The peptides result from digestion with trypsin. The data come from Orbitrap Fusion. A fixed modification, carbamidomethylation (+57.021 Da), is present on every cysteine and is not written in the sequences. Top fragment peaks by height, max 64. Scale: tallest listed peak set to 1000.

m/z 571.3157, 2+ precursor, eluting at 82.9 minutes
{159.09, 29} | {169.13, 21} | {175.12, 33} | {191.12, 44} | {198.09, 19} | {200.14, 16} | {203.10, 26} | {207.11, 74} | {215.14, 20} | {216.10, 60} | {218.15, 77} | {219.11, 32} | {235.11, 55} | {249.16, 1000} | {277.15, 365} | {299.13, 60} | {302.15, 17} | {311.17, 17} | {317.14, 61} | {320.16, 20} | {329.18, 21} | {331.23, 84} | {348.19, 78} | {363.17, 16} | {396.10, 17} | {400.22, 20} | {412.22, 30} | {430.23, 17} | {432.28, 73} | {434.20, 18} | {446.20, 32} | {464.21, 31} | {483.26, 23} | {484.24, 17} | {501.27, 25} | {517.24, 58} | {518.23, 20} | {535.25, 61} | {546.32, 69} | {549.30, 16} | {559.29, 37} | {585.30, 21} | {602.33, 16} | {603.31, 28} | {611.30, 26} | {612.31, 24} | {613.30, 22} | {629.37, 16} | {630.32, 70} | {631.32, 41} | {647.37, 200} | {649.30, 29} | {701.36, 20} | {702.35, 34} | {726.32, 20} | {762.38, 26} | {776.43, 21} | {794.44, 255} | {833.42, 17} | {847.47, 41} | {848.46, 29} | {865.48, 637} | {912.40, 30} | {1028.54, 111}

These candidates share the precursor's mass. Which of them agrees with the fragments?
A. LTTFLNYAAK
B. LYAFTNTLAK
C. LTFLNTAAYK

The answer is B, LYAFTNTLAK. The b and y ion matches total 3 for A, 10 for B and 3 for C.

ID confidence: 99%
Fragment assignments: 218.15 (y2) | 331.23 (y3) | 432.28 (y4) | 546.32 (y5) | 647.37 (y6) | 794.44 (y7) | 865.48 (y8) | 1028.54 (y9) | 277.15 (b2) | 348.19 (b3) | 200.14 (y2-H2O) | 629.37 (y6-H2O) | 776.43 (y7-H2O) | 847.47 (y8-H2O) | 249.16 (a2) | 191.12 (internal-AF-CO) | 198.09 (internal-TN-H2O) | 207.11 (internal-YA-CO) | 215.14 (internal-TL) | 216.10 (internal-TN) | 219.11 (internal-AF) | 235.11 (internal-YA) | 299.13 (internal-TNT-H2O) | 302.15 (internal-AFT-H2O) | 311.17 (internal-NTL-H2O) | 317.14 (internal-TNT) | 320.16 (internal-AFT) | 329.18 (internal-NTL) | 363.17 (internal-FTN) | 400.22 (internal-NTLA) | 434.20 (internal-AFTN) | 464.21 (internal-FTNT)